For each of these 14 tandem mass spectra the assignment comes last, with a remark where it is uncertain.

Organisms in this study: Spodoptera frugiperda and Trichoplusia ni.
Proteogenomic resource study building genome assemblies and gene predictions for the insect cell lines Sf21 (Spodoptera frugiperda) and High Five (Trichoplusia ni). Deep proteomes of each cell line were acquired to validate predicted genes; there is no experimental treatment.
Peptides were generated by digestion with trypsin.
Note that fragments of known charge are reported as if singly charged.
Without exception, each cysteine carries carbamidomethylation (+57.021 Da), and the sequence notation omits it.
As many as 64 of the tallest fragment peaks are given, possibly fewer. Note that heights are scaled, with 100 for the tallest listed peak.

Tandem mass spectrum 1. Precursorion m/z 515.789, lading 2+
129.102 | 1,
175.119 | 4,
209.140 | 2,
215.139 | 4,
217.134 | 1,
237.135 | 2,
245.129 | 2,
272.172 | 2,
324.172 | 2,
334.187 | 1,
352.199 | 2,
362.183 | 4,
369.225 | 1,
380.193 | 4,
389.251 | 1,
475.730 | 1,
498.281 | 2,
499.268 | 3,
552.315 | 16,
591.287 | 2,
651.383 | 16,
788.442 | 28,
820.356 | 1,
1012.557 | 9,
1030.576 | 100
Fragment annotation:
y1 +R 175.119
y3 +TL 389.251
y4 +Y 552.315
y5 +V 651.383
y6 +H 788.442
b3 +EIH 380.193
b3-H2O 362.183
a2 215.139
a3 352.199
Suggested sequence: EIHVYTLR - 0.90
Matched intensity: 37%
From protein: Uncharacterized protein LOC113504913 (LOC113504913, A0A7E5WSE6)
Location: 1544-1551

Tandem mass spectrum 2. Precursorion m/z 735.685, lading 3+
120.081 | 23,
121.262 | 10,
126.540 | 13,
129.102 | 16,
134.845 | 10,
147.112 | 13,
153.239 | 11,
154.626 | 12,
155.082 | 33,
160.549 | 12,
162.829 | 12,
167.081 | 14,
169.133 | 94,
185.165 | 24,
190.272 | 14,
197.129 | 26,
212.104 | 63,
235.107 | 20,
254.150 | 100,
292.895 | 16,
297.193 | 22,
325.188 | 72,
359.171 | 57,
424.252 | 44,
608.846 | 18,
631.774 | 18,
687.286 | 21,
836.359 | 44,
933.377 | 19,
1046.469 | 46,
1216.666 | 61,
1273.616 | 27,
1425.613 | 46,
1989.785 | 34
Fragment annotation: no ion series assigned
Suggested sequence: none found

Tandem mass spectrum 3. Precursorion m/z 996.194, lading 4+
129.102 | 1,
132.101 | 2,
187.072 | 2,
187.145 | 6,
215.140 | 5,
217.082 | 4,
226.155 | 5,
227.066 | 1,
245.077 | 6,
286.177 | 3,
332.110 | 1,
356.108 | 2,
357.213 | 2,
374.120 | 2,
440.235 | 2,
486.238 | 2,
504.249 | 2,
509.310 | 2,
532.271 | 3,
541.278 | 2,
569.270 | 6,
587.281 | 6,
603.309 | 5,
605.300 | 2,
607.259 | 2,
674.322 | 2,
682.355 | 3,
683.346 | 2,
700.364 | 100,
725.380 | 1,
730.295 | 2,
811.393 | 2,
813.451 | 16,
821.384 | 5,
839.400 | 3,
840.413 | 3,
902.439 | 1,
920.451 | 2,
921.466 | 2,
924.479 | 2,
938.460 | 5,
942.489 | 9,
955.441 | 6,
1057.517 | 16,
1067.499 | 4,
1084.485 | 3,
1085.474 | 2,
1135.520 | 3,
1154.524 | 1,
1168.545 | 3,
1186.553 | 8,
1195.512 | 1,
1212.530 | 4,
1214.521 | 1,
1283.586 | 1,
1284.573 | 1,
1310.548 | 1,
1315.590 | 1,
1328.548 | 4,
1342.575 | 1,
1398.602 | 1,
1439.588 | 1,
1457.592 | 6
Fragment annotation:
y1 +L 132.101
y4 +RDE 532.271
y5 +A 603.309
y6 +P 700.364
y7 +L 813.451
y8 +E 942.489
y9 +D 1057.517
y10 +E 1186.553
y11 +E 1315.590
y20++ 1135.520
b2 +TL 215.140
b3 +A 286.177
b4 +A 357.213
b5 +M[+15.9949] 504.249
b6 +T 605.300
b8 +SF 839.400
b9 +V 938.460
b10 +E 1067.499
b11 +S 1154.524
b27++ 1398.602
y6-H2O 682.355
y6-NH3 683.346
y8-H2O 924.479
y10-H2O 1168.545
b5-H2O 486.238
b6-H2O 587.281
b7-H2O 674.322
b8-H2O 821.384
b9-H2O 920.451
a2 187.145
int. GE 187.072
int. ES 217.082
int. PK 226.155
int. ED-H2O 227.066
int. ED 245.077
int. ESD 332.110
int. DEE-H2O 356.108
int. DEE 374.120
int. PKPSV 509.310
int. PARDE 569.270
Suggested sequence: TLAAM[+15.9949]TSFVESDGEGAEPKPSVSEDDEEDELPARDEL - 0.99
Matched intensity: 83%
From protein: Protein disulfide-isomerase (LOC113501048, A0A7E5WAY7)
Location: 458-494

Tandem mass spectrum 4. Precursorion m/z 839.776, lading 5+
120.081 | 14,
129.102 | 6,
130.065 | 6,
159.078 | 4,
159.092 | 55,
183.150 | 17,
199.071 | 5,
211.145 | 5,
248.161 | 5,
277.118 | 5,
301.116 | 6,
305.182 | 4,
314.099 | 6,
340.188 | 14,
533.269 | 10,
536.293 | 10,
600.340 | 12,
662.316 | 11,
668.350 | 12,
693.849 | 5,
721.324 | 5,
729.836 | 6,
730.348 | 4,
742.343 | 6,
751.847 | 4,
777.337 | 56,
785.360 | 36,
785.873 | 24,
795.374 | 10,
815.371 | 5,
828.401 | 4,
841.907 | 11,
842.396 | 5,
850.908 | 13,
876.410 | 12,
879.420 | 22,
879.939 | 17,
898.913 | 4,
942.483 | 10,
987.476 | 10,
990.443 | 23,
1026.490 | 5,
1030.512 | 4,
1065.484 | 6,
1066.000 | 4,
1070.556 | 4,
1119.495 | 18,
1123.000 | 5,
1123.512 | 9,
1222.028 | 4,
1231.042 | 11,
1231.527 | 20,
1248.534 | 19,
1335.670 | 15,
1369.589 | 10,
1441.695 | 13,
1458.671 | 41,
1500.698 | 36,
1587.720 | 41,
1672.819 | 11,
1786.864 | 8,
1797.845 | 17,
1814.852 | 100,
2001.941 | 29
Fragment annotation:
y3 +ASK 305.182
y5 +NN 533.269
y6 +E 662.316
y7 +D 777.337
y8 +V 876.410
y9 +N 990.443
y10 +E 1119.495
y11 +E 1248.534
y13 +PI 1458.671
y13++ 729.836
b4 536.293
b8 942.483
b9 +Q 1070.556
b13 1500.698
b14 +S 1587.720
b15++ +L 850.908
b16++ +G 879.420
b17 +G 1814.852
b19++ +WE 1065.484
b20++ +D 1123.000
b22++ +SE 1231.042
y1-H2O 129.102
y11-NH3 1231.527
y13-NH3++ 721.324
b13-NH3++ 742.343
b14-H2O++ 785.360
b15-H2O++ 841.907
b15-NH3++ 842.396
b17-NH3 1797.845
b17-H2O++ 898.913
b22-H2O++ 1222.028
a17 1786.864
int. AS 159.078
int. PI-CO 183.150
int. PI 211.145
int. EF 277.118
int. EPI 340.188
Imm-F 120.081
Imm-W 159.092
b20++ isotope 1123.512
Suggested sequence: LEHRPTAHQNSNDSLGGWEDSEFEPIEENVDENNASK - 0.99
Matched intensity: 76%
From protein: N-terminal kinase-like protein (LOC113498919, A0A7E5W421)
Location: 734-770

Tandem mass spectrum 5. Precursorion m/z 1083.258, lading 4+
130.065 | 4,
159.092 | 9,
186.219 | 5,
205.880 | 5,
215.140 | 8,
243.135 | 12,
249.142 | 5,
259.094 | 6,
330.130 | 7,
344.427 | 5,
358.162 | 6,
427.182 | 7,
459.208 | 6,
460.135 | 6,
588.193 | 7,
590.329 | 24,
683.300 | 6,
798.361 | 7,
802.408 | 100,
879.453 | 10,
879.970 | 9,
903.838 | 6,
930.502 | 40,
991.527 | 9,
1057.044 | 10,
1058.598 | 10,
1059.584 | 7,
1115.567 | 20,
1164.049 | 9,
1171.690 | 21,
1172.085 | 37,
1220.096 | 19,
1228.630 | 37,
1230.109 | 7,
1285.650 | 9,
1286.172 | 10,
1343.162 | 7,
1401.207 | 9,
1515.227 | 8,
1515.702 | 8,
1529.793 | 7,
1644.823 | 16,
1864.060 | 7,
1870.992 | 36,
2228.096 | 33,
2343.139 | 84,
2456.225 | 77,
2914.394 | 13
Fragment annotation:
y5 590.329
y7 +PD 802.408
y8 +K 930.502
y9 +K 1058.598
y10 +L 1171.690
y13 +END 1529.793
y14 +D 1644.823
y15++ +L 879.453
y16 +L 1870.992
y18++ +NQ 1057.044
y19 +D 2228.096
y20 +D 2343.139
y20++ 1172.085
y21 +I 2456.225
y21++ 1228.630
y25 2914.394
b2 +IE 243.135
b3 +D 358.162
b4 +T 459.208
y17-NH3++ 991.527
y21-NH3++ 1220.096
b7-H2O 798.361
a2 215.140
int. EE 259.094
int. EEA 330.130
int. NDDD 460.135
Imm-W 159.092
Suggested sequence: IEDTVEEAWTGANDDDIIDDNQLLDENDLKKPDQSSLR - 0.90
Matched intensity: 80%
From protein: Anamorsin homolog (LOC113501202, A0A7E5WCE2)
Location: 143-180

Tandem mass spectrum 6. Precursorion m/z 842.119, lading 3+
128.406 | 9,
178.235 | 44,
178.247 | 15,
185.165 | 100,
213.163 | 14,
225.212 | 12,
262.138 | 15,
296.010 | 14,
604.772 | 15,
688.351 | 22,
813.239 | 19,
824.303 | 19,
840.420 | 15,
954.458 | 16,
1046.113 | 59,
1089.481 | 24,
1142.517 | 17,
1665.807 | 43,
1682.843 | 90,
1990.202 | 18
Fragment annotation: no ion series assigned
Suggested sequence: no reliable match

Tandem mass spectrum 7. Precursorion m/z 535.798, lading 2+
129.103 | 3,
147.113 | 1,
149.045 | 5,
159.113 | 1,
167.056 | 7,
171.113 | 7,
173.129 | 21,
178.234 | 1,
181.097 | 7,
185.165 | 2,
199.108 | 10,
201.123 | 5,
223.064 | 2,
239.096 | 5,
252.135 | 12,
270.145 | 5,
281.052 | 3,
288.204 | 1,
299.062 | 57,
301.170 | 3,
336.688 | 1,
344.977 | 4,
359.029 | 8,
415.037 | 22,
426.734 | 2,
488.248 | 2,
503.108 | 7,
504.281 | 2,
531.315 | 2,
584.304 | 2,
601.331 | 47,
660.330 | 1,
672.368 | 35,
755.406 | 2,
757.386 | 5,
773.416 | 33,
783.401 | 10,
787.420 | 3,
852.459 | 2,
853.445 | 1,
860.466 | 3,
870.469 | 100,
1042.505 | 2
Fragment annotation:
y2 +RL 288.204
y4 +SE 504.281
y5 +P 601.331
y5++ 301.170
y6 +A 672.368
y6++ 336.688
y7 +T 773.416
y8 +P 870.469
b2 +SL 201.123
y5-NH3 584.304
y7-H2O 755.406
y8-H2O 852.459
y8-NH3 853.445
y8-H2O++ 426.734
a2 173.129
int. PT-CO 171.113
int. PT-H2O 181.097
int. PT 199.108
int. PTA-H2O 252.135
int. PTA 270.145
Suggested sequence: SLPTAPSERL - 0.90
Matched intensity: 65%

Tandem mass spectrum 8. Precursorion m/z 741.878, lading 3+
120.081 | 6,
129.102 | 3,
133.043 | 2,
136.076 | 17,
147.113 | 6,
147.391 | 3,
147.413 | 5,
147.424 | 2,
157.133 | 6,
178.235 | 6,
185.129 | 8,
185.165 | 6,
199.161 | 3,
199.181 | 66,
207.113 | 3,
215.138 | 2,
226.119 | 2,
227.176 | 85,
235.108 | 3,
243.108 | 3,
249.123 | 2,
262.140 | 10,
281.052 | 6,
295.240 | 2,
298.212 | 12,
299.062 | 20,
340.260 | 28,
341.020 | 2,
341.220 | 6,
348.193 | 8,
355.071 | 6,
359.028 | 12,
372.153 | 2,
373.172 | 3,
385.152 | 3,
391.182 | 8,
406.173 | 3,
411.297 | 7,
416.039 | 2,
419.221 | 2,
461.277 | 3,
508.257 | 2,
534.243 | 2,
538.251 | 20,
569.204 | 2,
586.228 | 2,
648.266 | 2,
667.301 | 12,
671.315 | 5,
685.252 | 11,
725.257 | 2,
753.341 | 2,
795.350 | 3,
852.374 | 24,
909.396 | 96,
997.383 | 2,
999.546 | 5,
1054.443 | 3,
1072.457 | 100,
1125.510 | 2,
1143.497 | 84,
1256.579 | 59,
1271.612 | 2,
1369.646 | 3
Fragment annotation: no ion series assigned
Suggested sequence: no confident match

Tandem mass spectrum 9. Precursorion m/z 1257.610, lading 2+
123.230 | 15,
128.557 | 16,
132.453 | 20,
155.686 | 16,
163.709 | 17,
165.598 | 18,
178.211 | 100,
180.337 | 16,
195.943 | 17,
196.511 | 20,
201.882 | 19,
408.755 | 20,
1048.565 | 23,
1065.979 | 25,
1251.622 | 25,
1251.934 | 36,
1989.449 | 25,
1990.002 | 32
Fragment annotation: no ion series assigned
Suggested sequence: none found

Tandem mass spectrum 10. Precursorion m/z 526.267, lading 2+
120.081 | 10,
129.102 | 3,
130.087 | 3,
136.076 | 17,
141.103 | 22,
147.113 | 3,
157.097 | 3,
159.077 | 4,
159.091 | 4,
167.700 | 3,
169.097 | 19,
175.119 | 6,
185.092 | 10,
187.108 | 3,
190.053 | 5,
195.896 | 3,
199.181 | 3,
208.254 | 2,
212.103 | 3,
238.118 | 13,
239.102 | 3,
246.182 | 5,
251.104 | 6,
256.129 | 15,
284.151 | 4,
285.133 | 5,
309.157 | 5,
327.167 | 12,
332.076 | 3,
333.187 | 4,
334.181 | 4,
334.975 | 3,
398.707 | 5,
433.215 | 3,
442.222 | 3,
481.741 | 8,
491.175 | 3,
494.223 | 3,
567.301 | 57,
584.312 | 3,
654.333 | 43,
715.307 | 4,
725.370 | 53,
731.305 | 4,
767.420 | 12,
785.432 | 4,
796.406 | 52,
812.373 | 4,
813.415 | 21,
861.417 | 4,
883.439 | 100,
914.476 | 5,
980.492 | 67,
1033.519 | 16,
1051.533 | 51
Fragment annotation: no ion series assigned
Suggested sequence: unknown

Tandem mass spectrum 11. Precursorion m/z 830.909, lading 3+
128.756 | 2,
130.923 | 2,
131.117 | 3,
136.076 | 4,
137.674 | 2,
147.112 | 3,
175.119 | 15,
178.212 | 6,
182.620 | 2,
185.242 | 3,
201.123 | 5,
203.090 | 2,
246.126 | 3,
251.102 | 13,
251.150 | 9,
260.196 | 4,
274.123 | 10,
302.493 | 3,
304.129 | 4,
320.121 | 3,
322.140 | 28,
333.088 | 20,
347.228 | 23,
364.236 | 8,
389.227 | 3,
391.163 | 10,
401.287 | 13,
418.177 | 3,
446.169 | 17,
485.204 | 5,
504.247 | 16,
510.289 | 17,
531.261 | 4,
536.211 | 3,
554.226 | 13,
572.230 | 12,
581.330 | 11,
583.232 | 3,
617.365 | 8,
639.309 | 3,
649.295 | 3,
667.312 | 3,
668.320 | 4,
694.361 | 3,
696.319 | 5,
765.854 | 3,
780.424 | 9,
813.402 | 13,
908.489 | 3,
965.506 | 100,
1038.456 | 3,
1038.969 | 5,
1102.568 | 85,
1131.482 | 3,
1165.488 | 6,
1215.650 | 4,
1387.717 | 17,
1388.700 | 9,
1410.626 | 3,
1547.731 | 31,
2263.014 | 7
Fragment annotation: no ion series assigned
Suggested sequence: not identified

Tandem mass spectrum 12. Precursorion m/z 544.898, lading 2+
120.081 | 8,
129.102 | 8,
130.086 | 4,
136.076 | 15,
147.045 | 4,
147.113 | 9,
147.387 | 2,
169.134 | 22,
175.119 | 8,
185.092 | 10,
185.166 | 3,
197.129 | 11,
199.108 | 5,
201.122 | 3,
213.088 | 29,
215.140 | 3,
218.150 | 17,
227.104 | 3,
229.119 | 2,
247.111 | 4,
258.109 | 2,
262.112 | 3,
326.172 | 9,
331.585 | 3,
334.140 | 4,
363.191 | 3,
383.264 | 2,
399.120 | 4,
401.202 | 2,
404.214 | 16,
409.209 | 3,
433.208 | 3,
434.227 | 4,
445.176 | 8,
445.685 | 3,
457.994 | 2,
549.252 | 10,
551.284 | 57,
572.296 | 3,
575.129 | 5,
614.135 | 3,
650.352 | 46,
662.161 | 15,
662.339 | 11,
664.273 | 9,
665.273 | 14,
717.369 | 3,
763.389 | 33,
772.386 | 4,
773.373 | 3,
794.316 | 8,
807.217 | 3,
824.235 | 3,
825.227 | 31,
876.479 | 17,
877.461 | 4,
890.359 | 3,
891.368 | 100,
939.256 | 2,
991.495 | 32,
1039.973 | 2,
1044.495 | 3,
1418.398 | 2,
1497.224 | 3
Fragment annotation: no ion series assigned
Suggested sequence: unknown

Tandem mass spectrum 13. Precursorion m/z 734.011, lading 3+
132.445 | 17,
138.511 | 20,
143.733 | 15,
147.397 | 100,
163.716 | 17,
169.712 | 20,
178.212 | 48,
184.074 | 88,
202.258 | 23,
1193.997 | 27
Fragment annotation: no ion series assigned
Suggested sequence: unidentified

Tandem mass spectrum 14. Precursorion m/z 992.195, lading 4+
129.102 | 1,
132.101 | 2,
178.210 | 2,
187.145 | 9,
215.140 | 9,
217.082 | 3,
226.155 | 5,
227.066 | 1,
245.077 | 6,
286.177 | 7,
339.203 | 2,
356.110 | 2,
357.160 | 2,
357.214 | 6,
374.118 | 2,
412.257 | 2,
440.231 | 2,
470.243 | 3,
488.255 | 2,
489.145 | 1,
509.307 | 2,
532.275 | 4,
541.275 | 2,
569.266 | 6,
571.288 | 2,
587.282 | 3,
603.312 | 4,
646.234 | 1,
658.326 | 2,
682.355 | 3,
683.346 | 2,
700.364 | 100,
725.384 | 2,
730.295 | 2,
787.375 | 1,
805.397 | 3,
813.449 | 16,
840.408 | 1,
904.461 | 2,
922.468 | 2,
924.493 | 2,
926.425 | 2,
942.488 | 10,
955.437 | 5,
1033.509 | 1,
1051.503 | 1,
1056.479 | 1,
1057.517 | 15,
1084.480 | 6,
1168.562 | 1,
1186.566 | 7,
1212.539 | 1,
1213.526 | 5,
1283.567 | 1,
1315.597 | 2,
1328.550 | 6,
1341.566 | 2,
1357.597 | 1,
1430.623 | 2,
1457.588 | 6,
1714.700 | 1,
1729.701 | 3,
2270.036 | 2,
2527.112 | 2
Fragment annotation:
y1 +L 132.101
y4 +RDE 532.275
y5 +A 603.312
y6 +P 700.364
y7 +L 813.449
y8 +E 942.488
y9 +D 1057.517
y10 +E 1186.566
y11 +E 1315.597
y12 +D 1430.623
y20 2270.036
y23 +GAE 2527.112
b2 +TL 215.140
b3 +A 286.177
b4 +A 357.214
b5 +M 488.255
b9 922.468
b10 +E 1051.503
y6-H2O 682.355
y6-NH3 683.346
y8-H2O 924.493
y10-H2O 1168.562
b4-H2O 339.203
b5-H2O 470.243
b6-H2O 571.288
b7-H2O 658.326
b8-H2O 805.397
b9-H2O 904.461
b10-H2O 1033.509
a2 187.145
int. ES 217.082
int. PK 226.155
int. ED-H2O 227.066
int. ED 245.077
int. DEE-H2O 356.110
int. DEE 374.118
int. KPSV 412.257
int. EDDE 489.145
int. PKPSV 509.307
int. PARDE 569.266
Suggested sequence: TLAAMTSFVESDGEGAEPKPSVSEDDEEDELPARDEL - 0.99
Matched intensity: 81%
From protein: Protein disulfide-isomerase (LOC113501048, A0A7E5WAY7)
Location: 458-494